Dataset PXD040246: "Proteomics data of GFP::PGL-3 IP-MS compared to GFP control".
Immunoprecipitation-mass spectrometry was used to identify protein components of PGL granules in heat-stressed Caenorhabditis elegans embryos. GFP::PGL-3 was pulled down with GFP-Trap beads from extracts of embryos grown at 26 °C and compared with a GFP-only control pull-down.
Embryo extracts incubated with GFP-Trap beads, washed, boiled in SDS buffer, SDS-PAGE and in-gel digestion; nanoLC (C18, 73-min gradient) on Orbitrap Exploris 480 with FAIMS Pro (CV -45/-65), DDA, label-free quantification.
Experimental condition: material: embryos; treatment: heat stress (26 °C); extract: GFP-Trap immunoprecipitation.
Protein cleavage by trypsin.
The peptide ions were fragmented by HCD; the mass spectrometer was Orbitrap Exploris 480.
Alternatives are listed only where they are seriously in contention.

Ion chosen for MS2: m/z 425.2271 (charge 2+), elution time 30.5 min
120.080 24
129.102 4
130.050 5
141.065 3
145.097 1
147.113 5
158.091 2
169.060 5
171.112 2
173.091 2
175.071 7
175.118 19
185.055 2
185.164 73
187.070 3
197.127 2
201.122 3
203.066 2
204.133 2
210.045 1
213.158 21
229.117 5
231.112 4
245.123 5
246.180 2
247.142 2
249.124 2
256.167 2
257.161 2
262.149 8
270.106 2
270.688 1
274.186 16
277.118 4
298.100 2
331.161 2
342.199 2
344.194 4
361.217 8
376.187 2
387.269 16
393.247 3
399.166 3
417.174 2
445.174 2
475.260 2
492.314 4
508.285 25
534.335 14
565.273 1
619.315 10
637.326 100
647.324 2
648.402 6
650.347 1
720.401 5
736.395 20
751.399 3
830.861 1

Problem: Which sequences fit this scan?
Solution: EGEFLVR
Assignment confidence: 0.99
Competing matches: -

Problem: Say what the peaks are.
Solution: y1 175.12, y2 274.19, y3 387.27, y4 534.34, y6 720.40, b2 187.07, y1-NH3 158.09, y2-NH3 257.16, b2-H2O 169.06, b3-H2O 298.10, b4-H2O 445.17, F immonium 120.08

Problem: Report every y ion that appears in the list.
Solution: y1, y2, y3, y4 and y6.

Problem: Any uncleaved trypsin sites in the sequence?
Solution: Zero.

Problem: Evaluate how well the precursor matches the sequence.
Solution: m/z (calc) = 425.2269; error = +0.5 ppm.